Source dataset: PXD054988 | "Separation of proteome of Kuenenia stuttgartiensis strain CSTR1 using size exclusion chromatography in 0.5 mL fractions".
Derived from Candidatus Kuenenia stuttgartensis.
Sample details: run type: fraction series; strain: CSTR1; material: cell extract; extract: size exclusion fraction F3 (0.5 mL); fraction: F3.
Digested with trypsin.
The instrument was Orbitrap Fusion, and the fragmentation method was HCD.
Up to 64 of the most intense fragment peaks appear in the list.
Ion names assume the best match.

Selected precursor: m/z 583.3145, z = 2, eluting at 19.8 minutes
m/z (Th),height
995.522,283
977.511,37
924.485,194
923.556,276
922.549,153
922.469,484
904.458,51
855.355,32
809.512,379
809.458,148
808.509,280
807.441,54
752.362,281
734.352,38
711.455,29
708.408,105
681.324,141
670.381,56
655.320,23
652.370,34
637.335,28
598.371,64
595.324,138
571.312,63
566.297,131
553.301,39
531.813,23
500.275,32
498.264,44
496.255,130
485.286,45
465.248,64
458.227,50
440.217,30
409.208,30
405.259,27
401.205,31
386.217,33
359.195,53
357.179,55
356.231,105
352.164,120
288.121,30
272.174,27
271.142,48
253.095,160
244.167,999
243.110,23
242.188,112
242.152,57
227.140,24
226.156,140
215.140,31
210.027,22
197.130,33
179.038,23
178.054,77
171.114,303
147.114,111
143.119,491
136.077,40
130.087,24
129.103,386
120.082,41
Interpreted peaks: y1 147.114, y2 244.167, y3 359.195, y4 496.255, y5 595.324, y6 708.408, y7 809.458, y8 924.485, y9 995.522, y9²⁺ 498.264, b2 171.114, b3 242.152, b4 357.179, b5 458.227, b6 571.312, b7 670.381, b8 807.441, b9 922.469, y1-H2O 129.103, y1-NH3 130.087, y2-H2O 226.156, y2-NH3 227.140, y9-H2O 977.511, b5-H2O 440.217, b6-H2O 553.301, b7-H2O 652.370, b9-H2O 904.458, a2 143.119, int(TL-H2O) 197.130, int(TL) 215.140, int(HD) 253.095, int(ADT) 288.121, int(VHD) 352.164, int(LADT) 401.205, int(LVHD) 465.248
Best hit: GLADTLVHDPK (almost certain, 99%)
Formula: C51H84N14O17
Theoretical neutral mass: 1164.6139 Da
Precursor error: +0.5 ppm
Intensity explained: 66%
Backbone bonds with an ion: 9 of 10
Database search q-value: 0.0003
Taxon: Kuenenia stuttgartiensis
Observed mass: 1164.614 Da
Cleavage: one end was not made by the enzyme
Stretches of unproven order: G1-L2